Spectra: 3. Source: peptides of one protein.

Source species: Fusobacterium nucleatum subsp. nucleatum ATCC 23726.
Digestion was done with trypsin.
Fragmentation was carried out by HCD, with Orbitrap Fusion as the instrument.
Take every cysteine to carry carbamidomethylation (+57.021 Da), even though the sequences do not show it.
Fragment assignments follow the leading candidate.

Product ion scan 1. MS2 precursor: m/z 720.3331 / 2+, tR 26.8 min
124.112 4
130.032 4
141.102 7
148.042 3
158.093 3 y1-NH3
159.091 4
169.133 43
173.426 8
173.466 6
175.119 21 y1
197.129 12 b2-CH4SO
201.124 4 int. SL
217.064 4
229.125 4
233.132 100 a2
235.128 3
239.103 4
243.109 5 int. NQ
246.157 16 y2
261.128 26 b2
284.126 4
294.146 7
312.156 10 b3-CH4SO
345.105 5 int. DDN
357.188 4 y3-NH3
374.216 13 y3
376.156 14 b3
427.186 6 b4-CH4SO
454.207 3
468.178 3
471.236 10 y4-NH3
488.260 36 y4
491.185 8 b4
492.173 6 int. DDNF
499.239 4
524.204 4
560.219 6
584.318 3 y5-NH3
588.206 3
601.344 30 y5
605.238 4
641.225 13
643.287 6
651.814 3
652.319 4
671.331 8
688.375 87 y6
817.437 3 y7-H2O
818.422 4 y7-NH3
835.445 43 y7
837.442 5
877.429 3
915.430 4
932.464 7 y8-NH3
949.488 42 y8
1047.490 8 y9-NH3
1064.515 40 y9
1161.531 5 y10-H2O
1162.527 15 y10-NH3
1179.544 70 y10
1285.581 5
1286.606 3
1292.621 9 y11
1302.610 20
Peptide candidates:
1. M[+15.9949]LDDNFSLNQAR (0.99)

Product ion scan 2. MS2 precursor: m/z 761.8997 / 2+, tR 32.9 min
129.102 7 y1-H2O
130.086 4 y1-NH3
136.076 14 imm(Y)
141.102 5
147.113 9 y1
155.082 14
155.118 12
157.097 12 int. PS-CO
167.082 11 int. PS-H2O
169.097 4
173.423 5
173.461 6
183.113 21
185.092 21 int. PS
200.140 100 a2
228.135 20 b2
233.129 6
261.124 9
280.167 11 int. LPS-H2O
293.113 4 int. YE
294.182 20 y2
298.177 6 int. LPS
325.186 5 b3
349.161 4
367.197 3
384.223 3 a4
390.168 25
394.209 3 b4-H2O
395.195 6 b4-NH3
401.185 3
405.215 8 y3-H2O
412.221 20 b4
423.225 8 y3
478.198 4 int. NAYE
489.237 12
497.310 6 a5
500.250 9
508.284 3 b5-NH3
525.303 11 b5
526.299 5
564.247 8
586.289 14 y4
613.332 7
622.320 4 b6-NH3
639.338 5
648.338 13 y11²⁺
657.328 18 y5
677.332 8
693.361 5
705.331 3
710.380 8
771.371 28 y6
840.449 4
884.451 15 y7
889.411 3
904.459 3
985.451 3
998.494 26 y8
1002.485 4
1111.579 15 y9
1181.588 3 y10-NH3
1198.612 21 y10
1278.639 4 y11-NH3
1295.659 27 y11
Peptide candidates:
1. NLPSLNINAYEFK (0.99)

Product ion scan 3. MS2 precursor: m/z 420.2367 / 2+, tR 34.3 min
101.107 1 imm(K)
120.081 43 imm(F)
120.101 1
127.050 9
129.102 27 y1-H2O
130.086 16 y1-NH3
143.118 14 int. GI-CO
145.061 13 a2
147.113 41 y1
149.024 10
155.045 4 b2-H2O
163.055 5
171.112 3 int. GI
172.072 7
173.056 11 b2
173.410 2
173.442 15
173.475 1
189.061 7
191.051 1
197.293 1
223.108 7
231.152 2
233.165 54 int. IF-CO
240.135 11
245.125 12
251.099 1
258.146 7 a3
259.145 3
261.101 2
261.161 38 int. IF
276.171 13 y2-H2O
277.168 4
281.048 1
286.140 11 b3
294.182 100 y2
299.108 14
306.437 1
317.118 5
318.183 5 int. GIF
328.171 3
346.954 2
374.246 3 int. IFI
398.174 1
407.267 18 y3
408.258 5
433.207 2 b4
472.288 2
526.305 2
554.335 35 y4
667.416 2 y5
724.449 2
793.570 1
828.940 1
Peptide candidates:
1. DGIFIFK (0.99)

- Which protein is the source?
  Glucose-1-phosphate adenylyltransferase, GlgD subunit (glgD, D5RDM0).

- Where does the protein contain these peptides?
  DGIFIFK (83-89), MLDDNFSLNQAR (91-102), NLPSLNINAYEFK (223-235).

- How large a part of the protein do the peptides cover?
  They cover 32 of 387 residues (8%).